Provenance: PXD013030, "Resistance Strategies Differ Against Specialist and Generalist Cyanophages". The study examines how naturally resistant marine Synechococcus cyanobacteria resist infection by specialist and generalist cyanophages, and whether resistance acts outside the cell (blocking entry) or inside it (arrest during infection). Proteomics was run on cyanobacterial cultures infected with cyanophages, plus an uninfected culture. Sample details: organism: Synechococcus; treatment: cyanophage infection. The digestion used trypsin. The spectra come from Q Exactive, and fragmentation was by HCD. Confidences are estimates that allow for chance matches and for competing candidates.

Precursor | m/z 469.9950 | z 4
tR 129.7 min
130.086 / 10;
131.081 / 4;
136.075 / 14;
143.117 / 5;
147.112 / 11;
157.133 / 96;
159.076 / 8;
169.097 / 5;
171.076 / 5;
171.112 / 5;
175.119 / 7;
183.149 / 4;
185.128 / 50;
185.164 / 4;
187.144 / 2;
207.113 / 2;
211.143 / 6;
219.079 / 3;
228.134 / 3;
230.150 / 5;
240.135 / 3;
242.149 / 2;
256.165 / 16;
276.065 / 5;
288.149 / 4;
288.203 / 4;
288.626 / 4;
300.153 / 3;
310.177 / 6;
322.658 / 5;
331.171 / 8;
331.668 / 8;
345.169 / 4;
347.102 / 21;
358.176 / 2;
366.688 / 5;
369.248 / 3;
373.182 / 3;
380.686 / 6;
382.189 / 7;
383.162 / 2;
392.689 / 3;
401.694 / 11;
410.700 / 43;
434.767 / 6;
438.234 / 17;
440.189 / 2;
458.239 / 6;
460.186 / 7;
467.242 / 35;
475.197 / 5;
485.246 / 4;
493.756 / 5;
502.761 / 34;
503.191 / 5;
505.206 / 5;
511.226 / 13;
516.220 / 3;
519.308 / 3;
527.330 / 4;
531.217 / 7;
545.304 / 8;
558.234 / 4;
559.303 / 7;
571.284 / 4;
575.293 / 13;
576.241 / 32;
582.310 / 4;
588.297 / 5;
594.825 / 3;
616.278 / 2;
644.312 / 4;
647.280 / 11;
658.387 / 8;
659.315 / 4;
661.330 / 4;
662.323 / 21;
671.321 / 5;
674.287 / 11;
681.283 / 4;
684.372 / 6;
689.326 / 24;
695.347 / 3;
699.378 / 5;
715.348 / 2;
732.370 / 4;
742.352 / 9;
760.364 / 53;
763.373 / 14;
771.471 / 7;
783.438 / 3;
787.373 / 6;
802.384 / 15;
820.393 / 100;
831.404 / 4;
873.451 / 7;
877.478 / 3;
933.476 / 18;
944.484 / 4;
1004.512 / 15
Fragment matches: y1-17 at 130.09, int GT-28 at 131.08, Imm-Y at 136.08, int IG-28 at 143.12, y1 at 147.11, int AL-28 at 157.13, int GT at 159.08, int IG at 171.11, int AL at 185.13, b2 at 230.15, int AIG at 242.15, int ALA at 256.17, int C(cam)D at 276.07, y5^2 at 288.15, b5^2 at 288.63, int DAL at 300.15, y2 at 310.18, y6-18^2 at 322.66, y6^2 at 331.67, b6^2 at 345.17, int C(cam)DA at 347.10, int ALAI at 369.25, y7-18^2 at 373.18, b7^2 at 380.69, y7^2 at 382.19, y8-18^2 at 401.69, y8^2 at 410.70, y4 at 438.23, y9-18^2 at 458.24, int C(cam)DAL at 460.19, y9^2 at 467.24, int KC(cam)DA at 475.20, y10-18^2 at 493.76, y10^2 at 502.76, b4 at 505.21, b5-18 at 558.23, y11^2 at 559.30, y5 at 575.29, b5 at 576.24, y12^2 at 594.83, y6-18 at 644.31, a6 at 661.33, y6 at 662.32, b6-18 at 671.32, b6 at 689.33, a7 at 732.37, b7-18 at 742.35, b7 at 760.36, y7 at 763.37, y8-18 at 802.38, y8 at 820.39, b8 at 873.45, y9 at 933.48, b9 at 944.48, y10 at 1004.51
Assignment: TKC(cam)DALAIAIGTSHGAYK, 99%
PTMs: carbamidomethylation on C3
Molecular formula: C81H133N23O26S
Intensity explained: 79%
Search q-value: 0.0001
Residues the ladder does not order: T1-K2, C3-D4, G15-A16